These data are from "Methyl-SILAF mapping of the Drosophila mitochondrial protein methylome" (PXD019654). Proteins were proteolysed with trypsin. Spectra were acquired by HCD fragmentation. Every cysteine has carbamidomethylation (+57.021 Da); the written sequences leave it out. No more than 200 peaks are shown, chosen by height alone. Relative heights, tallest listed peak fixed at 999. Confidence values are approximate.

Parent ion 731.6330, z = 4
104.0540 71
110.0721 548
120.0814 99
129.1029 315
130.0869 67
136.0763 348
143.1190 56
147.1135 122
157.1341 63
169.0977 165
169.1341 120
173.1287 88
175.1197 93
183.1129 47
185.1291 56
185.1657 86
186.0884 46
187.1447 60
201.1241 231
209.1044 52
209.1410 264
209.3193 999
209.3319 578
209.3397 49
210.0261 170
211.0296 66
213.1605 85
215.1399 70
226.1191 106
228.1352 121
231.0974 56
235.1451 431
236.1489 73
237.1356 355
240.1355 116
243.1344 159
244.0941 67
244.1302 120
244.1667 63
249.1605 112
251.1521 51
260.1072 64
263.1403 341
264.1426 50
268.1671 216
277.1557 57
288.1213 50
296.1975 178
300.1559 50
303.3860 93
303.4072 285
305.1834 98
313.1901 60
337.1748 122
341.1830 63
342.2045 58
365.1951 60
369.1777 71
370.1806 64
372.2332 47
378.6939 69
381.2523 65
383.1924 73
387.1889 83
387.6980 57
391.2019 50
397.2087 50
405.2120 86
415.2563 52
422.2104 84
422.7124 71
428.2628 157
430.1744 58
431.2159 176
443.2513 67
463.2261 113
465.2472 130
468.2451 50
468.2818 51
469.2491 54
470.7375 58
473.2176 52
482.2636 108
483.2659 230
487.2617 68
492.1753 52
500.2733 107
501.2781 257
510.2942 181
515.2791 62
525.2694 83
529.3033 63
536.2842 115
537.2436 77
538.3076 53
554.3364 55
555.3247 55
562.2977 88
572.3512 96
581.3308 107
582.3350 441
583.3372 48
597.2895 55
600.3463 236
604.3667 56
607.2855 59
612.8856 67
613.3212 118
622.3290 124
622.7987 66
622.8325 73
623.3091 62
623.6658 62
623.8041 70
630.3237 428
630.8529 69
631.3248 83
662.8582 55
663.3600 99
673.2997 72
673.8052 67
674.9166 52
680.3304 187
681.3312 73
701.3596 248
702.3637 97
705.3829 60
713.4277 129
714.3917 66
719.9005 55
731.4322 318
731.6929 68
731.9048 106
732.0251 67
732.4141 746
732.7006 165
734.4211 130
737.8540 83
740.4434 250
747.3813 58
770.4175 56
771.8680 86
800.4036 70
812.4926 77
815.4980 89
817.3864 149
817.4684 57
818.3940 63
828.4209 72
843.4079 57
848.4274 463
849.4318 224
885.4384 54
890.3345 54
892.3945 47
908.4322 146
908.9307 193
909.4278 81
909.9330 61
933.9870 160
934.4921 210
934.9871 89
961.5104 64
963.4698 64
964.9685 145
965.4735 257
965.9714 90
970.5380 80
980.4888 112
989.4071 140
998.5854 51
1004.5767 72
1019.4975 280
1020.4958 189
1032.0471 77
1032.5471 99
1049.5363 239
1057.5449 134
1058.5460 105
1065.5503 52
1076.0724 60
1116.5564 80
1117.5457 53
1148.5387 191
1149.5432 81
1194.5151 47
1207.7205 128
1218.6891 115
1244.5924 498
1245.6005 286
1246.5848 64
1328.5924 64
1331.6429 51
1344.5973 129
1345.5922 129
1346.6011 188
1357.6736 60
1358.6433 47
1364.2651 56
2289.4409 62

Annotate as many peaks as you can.
147.1135: y(1) +K; 305.1834: y(3) +AS; 680.3304: y(6) +PYD; 817.3864: y(7) +H; 1244.5924: y(11); 622.7987: y(11)++; 1357.6736: y(12) +I; 800.4036: y(14)++ +LE; 933.9870: y(17)++ +PAV; 1032.0471: y(19)++ +PV; 237.1356: b(2) +HV; 465.2472: b(4) +ID; 536.2842: b(5) +A; 337.1748: b(6)++ +H; 387.6980: b(7)++ +T; 431.2159: b(8)++ +S; 1057.5449: b(10) +PV; 613.3212: b(12)++ +PA; 662.8582: b(13)++ +V; 129.1029: y(1)-H2O; 130.0869: y(1)-NH3; 378.6939: b(7)-H2O++; 843.4079: b(8)-H2O; 422.2104: b(8)-H2O++; 470.7375: b(9)-H2O++; 209.1410: a(2); 268.1671: int. VPA; 300.1559: int. IDA; 313.1901: int. PSK; 342.2045: int. VLE; 381.2523: int. PAVL; 510.2942: int. PAVLE; 110.0721: imm H; 136.0763: imm Y; 422.7124: b(8)-H2O++ isotope; 681.3312: y(6) isotope; 818.3940: y(7) isotope; 934.4921: y(17)++ isotope; 934.9871: y(17)++ 2nd isotope; 1032.5471: y(19)++ isotope; 1058.5460: b(10) isotope; 1245.6005: y(11) isotope

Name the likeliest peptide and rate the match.
HVIDAHTSPVPAVLEIPSKDHPYDASK
Confidence: 99%

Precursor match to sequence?
Theoretical m/z 731.6292; mass error +5.2 ppm.

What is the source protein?
V-type proton ATPase subunit F 1 (Vha14-1, Q24583), residues 80 to 106.

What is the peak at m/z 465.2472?
The peak at m/z 465.2472 is assigned to b(4), which represents the first 4 residues (HVID), charge 1+.

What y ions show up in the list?
y1, y3, y6, y7, y11, y12, y14, y17 and y19.